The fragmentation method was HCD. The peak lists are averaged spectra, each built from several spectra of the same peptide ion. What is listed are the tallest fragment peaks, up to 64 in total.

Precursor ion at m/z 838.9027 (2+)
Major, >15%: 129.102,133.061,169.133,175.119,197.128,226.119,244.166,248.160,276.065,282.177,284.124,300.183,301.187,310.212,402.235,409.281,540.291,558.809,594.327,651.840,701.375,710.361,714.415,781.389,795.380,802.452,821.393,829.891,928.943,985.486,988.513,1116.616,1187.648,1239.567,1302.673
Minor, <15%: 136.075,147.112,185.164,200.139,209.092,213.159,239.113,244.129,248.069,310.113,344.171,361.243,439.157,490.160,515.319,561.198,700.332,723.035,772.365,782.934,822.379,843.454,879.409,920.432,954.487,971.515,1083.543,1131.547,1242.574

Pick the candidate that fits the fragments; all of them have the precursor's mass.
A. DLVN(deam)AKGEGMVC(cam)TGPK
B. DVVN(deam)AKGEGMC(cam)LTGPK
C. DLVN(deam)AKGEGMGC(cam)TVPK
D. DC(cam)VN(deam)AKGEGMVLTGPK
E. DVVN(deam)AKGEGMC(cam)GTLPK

(D)

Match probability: 0.99
Fragment ions: 129.102 (y1-H2O), 147.112 (y1), 185.164 (internal-VL-CO), 200.139 (internal-AK), 213.159 (internal-VL), 244.166 (y2), 248.069 (a2), 276.065 (b2), 301.187 (y3), 402.235 (y4), 490.160 (b4), 515.319 (y5), 558.809 (y11++), 561.198 (b5), 594.327 (y12++), 651.840 (y13++), 701.375 (y14++), 781.389 (y15++), 802.452 (y8), 829.891 (parent-H2O++), 988.513 (y10), 1116.616 (y11), 1187.648 (y12), 1302.673 (y13)